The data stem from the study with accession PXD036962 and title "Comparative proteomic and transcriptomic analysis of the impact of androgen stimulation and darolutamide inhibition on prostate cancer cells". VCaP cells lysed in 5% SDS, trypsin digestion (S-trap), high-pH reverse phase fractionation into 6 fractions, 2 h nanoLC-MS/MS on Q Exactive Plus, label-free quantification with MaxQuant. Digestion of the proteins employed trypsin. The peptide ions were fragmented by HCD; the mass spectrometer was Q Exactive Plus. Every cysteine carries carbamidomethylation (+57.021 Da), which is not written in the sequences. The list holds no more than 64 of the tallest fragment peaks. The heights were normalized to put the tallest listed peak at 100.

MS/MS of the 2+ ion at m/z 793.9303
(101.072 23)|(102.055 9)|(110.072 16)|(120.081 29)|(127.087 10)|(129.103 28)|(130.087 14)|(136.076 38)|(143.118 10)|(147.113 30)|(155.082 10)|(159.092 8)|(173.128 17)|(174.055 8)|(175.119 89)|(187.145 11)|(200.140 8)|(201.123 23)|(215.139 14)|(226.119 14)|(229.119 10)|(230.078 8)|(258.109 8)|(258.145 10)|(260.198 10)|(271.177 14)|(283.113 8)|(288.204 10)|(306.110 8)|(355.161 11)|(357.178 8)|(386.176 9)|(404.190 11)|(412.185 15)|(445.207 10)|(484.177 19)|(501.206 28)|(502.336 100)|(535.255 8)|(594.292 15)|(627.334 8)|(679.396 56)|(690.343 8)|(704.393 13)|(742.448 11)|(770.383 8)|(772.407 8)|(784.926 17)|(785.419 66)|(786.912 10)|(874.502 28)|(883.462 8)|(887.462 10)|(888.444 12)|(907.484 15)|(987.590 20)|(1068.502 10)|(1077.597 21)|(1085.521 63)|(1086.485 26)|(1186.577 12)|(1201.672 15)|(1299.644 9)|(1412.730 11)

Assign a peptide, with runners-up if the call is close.
NDRDVLGISDTLIR [99%]

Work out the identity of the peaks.
ion	m/z
y4	502.336
y1	175.119
precursor-NH3²⁺	785.419
b10	1085.521
y12²⁺	679.396
y8	874.502
b4	501.206
int. IS	201.123
y9	987.590
b4-NH3	484.177
int. IS-CO	173.128
precursor-H2O²⁺	784.926
y11	1201.672
y2-NH3	271.177
int. TL	215.139
y6	704.393
b11	1186.577
int. TL-CO	187.145
b13	1412.730
int. GIS	258.145
y2	288.204
b10-NH3	1068.502
b12	1299.644
b3	386.176
b7	770.383
b8	883.462
b2	230.078